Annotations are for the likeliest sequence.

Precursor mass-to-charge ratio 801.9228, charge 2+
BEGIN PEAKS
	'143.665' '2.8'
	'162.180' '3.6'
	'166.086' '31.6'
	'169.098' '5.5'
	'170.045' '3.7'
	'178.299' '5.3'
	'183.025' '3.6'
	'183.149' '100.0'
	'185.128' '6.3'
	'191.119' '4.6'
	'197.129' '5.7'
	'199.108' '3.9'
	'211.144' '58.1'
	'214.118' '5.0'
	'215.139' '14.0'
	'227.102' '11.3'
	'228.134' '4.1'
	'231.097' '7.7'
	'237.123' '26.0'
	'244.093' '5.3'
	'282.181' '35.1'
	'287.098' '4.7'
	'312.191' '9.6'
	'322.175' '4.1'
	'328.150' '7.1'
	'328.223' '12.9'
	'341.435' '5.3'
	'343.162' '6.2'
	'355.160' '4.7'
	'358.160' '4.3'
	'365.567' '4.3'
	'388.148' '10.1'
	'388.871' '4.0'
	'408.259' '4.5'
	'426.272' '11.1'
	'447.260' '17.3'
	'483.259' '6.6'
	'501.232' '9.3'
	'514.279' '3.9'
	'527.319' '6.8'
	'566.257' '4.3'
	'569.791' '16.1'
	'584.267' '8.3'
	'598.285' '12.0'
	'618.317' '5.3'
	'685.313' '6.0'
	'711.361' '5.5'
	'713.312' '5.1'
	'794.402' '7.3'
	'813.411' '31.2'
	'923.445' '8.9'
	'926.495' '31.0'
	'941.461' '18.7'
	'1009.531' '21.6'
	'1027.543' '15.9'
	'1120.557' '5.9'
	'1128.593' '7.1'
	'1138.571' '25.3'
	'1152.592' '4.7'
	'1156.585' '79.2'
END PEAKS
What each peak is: [(166.086, "y1"), (237.123, "y2"), (447.260, "y4"), (426.272, "b4"), (527.319, "b5"), (813.411, "b8"), (926.495, "b9"), (1027.543, "b10"), (514.279, "b10(2+)"), (1156.585, "b11"), (199.108, "b2-NH3"), (408.259, "b4-H2O"), (1009.531, "b10-H2O"), (1138.571, "b11-H2O"), (569.791, "b11-H2O(2+)"), (618.317, "b12-H2O(2+)"), (1128.593, "a11"), (183.149, "PI-CO internal"), (185.128, "IA internal"), (197.129, "IT-H2O internal"), (211.144, "PI internal"), (215.139, "IT internal"), (227.102, "EP internal"), (231.097, "TE internal"), (282.181, "PIA internal"), (287.098, "GND internal"), (312.191, "PIT internal"), (328.150, "TEP internal"), (343.162, "NDL internal"), (388.148, "TGND internal"), (483.259, "PITGN internal"), (598.285, "PITGND internal")]
Proposed peptides: {"KSPITGNDLTEPIAF": "99%"}
Modifications: none; Molecular formula: C72H115N17O24; Calculated mass: 1601.8301 Da; Precursor error: +0.6 ppm; Matched intensity: 79%; Bonds covered: 8 of 14; Protein match: Glycine--tRNA ligase (gars-1, Q10039); Precursor neutral mass: 1601.831 Da; Order not fixed by the main ion series: K1-I4, G6-D8, P12-I13

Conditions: Source species: Caenorhabditis elegans. Meiotic nuclei isolated from young adults; anti-HA immunoprecipitation of SYP-4::HA, SDS-PAGE, in-gel trypsin or chymotrypsin digestion; nanoLC C18 (HSS T3) coupled to Orbitrap Fusion Lumos, positive mode, data-dependent MS/MS; Mascot search with phospho (STY). Protease for the digest: chymotrypsin.